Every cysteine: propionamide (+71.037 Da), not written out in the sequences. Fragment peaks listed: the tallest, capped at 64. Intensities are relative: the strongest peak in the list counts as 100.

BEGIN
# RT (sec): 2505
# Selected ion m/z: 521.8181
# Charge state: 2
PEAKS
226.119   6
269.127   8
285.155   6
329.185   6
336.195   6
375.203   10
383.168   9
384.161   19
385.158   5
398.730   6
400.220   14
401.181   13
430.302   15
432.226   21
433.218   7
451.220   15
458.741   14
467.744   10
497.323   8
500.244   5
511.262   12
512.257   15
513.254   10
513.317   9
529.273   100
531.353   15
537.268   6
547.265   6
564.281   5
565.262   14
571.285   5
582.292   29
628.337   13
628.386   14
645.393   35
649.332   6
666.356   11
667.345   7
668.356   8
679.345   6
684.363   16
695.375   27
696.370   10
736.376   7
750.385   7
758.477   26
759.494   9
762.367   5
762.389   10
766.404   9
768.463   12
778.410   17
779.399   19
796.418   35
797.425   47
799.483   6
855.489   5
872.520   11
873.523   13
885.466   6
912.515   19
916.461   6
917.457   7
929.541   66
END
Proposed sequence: IGNLNTALVK
Certainty: possible
Lower-ranked matches: IGNLNTAIVK [possible]
Observed mass: 1041.622 Da
Identified fragments (first sequence): [(929.541, "y9+"), (645.393, "y6+"), (758.477, "y7+"), (912.515, "y9-NH3+"), (684.363, "b7+"), (531.353, "y5+"), (430.302, "y4+"), (400.220, "internal-LNTA"), (666.356, "b7-H2O+"), (872.520, "y8+"), (667.345, "b7-NH3+"), (285.155, "b3+"), (855.489, "y8-NH3+")]

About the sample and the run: The sample was obtained from Homo sapiens. Conditions of this sample: material: cerebral cortex; clinical group: Alzheimer disease; extract: sarkosyl-insoluble fraction. Protease for the digest: trypsin. Instrument for these spectra: timsTOF Pro.